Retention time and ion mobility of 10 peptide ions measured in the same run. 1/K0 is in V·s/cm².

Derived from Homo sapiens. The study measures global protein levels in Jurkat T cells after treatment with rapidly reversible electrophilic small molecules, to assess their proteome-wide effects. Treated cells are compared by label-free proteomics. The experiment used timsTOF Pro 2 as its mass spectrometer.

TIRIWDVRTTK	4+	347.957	26.4	0.711
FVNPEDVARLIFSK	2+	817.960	47.6	1.099
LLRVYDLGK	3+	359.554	27.8	0.722
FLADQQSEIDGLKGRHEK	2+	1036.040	22.8	1.165
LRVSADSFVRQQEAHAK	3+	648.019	22.9	0.925
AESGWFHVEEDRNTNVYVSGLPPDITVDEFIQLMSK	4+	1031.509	51.5	1.178
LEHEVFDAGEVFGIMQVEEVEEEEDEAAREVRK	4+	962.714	43.7	0.988
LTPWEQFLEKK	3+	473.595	37.9	0.732
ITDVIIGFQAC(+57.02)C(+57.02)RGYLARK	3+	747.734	32.7	0.978
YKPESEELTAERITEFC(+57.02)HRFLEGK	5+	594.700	36.2	0.869